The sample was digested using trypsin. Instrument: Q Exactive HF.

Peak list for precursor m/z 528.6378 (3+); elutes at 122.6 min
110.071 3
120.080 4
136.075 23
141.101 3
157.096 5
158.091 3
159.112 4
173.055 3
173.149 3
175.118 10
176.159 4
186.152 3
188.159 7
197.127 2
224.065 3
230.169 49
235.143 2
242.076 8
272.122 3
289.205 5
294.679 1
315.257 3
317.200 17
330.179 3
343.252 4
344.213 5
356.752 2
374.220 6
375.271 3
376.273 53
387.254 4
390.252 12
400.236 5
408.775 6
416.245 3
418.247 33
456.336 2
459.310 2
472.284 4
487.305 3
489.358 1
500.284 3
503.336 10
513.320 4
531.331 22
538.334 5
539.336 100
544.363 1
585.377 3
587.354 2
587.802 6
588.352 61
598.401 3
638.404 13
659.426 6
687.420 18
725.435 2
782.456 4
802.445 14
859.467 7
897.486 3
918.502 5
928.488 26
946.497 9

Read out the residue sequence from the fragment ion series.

Precursor at m/z 528.6378 and 3+, hence neutral mass 1582.892 Da.

The y series is read from the C-terminus and starts from water plus a proton (19.018):
y1 376.273: +357.255 = K(+229.16)
y2 539.336: +163.063 = Y
y3 638.404: +99.068 = V
y4 725.435: +87.031 = S
y5 782.456: +57.021 = G
y6 897.486: +115.030 = D
Mass difference, last y ion to MH+: 686.41 = an unassigned stretch

From a start of one proton (1.007), the b ions read from the N-terminal end:
b1 317.200: +316.193 = S with the terminal +229.16
b2 418.247: +101.047 = T
b3 531.331: +113.084 = L/I
b4 588.352: +57.021 = G
b5 687.420: +99.068 = V
b6 802.445: +115.025 = D
b7 859.467: +57.022 = G
b8 946.497: +87.030 = S
How far from the last b ion to MH+ minus water? 619.39 = an unassigned stretch

The peptide comes out as (tmt)-STIGVDGSVYK(tmt), calculated mass 1582.897 Da. Caveat: nothing in these steps tells L from I.

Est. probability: 99%
Identified fragments: y2 539.34, b4 588.35, y1 376.27, tag ion 230.17, b2 418.25, b8-18 928.49, Imm-Y 136.08, b3 531.33, b5 687.42, b1 317.20, b6 802.45, y3 638.40, a2 390.25, a3 503.34, b8 946.50, b7 859.47, a5 659.43, a8 918.50, int. GV 157.10, b2-18 400.24, a1 289.21, y5 782.46, b3-18 513.32, int. GVD 272.12, int. DG 173.06, y6 897.49, y4 725.44